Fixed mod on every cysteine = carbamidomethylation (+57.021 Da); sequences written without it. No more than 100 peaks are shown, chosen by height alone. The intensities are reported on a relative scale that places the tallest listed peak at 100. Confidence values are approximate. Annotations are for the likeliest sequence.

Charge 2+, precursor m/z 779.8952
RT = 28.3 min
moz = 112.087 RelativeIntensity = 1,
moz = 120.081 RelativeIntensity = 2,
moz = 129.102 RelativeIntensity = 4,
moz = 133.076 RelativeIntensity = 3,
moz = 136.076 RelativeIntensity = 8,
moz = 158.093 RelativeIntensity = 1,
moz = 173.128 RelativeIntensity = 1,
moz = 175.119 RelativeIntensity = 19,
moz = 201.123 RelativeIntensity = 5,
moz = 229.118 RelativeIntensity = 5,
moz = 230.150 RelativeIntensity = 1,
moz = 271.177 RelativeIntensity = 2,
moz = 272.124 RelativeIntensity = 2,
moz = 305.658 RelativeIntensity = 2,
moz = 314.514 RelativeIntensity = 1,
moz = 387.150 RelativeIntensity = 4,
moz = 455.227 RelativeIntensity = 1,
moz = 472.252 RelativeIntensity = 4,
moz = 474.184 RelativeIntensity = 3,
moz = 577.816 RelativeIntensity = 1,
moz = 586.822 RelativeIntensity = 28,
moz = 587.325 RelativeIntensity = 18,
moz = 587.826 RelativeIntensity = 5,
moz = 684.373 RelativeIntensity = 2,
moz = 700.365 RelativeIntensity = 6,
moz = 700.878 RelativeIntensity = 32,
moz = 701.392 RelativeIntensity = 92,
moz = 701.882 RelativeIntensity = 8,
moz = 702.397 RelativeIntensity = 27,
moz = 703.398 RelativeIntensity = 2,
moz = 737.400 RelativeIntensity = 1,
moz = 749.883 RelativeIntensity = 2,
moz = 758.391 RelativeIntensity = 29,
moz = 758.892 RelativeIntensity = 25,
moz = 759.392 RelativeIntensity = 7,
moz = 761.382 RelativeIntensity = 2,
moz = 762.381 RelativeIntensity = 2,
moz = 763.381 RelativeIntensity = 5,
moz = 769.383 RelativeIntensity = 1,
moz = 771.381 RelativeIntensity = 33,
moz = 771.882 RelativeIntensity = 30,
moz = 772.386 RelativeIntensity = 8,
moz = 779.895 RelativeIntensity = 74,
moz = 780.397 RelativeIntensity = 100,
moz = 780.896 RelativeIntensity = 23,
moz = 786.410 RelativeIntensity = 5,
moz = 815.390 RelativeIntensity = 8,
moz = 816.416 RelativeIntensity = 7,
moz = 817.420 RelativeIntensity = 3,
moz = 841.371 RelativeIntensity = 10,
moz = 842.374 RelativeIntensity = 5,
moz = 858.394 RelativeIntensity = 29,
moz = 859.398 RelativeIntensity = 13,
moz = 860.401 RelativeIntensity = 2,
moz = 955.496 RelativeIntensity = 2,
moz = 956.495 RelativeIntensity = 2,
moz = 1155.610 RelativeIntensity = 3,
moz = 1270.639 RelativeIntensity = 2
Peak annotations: p^2 M+1 (780.397); y6 (701.392); p^2 (779.895); p-NH3^2 (771.381); y12^2 (700.878); p-NH3^2 M+1 (771.882); b7 (858.394); y10^2 (586.822); y6 M+1 (702.397); p^2 M+2 (780.896); y1 (175.119); y10^2 M+1 (587.325); b7 M+1 (859.398); b7-NH3 (841.371); p-NH3^2 M+2 (772.386); y7 (816.416); ID internal (229.118); b7-NH3 M+1 (842.374); y10^2 M+2 (587.826); SL internal (201.123); DSLR internal (472.252); b3 (387.150); y7 M+1 (817.420); y10-NH3 (1155.610); b4 (474.184); y8-NH3 M+1 (956.495); y8-NH3 (955.496); y2-NH3 (271.177); y11-NH3 (1270.639); y6 M+2 (703.398); b2 (272.124); y6-NH3 (684.373); b7 M+2 (860.401); SL-CO internal (173.128); R-NH3 immonium (112.087); y1-NH3 (158.093); y10-H2O^2 (577.816)
Likeliest peptide: (carb)-DIDSLRDPSTQLR (90%)
Molecular formula: C63H107N21O25 | Theoretical neutral mass: 1557.7747 Da | Mass error: +0.7 ppm | Explained intensity: 83% | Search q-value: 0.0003 | Neutral mass: 1557.776 Da | Order taken from the database: L5-R6, P8-L12

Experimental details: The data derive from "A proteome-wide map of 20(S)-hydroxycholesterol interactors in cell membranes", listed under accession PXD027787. Sample: Mus musculus. Proteins were cut into peptides with trypsin. These are HCD spectra.